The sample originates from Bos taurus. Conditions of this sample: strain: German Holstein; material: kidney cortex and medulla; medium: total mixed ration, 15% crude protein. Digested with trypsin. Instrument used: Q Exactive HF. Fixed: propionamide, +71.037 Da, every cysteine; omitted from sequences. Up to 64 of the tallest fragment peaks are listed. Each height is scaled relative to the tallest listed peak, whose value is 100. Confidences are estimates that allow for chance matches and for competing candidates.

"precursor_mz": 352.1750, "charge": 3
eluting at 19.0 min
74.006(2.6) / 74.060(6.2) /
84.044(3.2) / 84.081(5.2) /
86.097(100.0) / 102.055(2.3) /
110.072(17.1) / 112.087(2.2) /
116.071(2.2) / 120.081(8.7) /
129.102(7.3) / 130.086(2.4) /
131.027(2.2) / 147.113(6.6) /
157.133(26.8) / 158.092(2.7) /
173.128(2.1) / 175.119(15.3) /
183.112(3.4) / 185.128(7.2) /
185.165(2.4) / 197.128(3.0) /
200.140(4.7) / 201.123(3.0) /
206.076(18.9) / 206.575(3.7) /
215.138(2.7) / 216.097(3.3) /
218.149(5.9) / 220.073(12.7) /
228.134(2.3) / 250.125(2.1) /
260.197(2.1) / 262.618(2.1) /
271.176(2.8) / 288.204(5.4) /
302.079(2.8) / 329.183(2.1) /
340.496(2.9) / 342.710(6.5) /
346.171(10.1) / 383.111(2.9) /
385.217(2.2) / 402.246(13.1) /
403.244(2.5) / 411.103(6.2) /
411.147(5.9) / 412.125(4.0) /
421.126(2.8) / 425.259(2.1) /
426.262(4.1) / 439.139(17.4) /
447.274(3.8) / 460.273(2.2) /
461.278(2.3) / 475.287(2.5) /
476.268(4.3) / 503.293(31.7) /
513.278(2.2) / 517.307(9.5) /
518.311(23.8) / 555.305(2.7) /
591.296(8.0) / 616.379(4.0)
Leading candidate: M(+15.99)GD(-18.01)HLTNLR (fairly confident, 85%); alternatively none of these (doubtful, 15%)
Formula: C43H71N15O14S; Precursor mass error: +0.6 ppm; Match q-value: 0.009; Stretches of unproven order: M1-D3
Assignments:
74.006(2.6) "?" / 74.060(6.2) "imm T" /
84.044(3.2) "?" / 84.081(5.2) "?" /
86.097(100.0) "imm L/I" / 102.055(2.3) "?" /
110.072(17.1) "imm H" / 112.087(2.2) "imm R-NH3" /
116.071(2.2) "?" / 120.081(8.7) "?" /
129.102(7.3) "?" / 130.086(2.4) "?" /
131.027(2.2) "?" / 147.113(6.6) "?" /
157.133(26.8) "?" / 158.092(2.7) "y1-NH3+" /
173.128(2.1) "?" / 175.119(15.3) "y1+" /
183.112(3.4) "?" / 185.128(7.2) "?" /
185.165(2.4) "?" / 197.128(3.0) "int(LT-H2O)" /
200.140(4.7) "int(NL-CO)" / 201.123(3.0) "?" /
206.076(18.9) "?" / 206.575(3.7) "?" /
215.138(2.7) "int(LT)" / 216.097(3.3) "int(TN)" /
218.149(5.9) "?" / 220.073(12.7) "b4++" /
228.134(2.3) "int(NL)" / 250.125(2.1) "?" /
260.197(2.1) "?" / 262.618(2.1) "?" /
271.176(2.8) "y2-NH3+" / 288.204(5.4) "y2+" /
302.079(2.8) "b3+" / 329.183(2.1) "int(LTN)" /
340.496(2.9) "?" / 342.710(6.5) "?" /
346.171(10.1) "p-H2O+++" / 383.111(2.9) "?" /
385.217(2.2) "y3-NH3+" / 402.246(13.1) "y3+" /
403.244(2.5) "?" / 411.103(6.2) "?" /
411.147(5.9) "a4+" / 412.125(4.0) "?" /
421.126(2.8) "b4-H2O+" / 425.259(2.1) "?" /
426.262(4.1) "?" / 439.139(17.4) "b4+" /
447.274(3.8) "?" / 460.273(2.2) "?" /
461.278(2.3) "?" / 475.287(2.5) "?" /
476.268(4.3) "?" / 503.293(31.7) "y4+" /
513.278(2.2) "?" / 517.307(9.5) "?" /
518.311(23.8) "?" / 555.305(2.7) "?" /
591.296(8.0) "?" / 616.379(4.0) "y5+"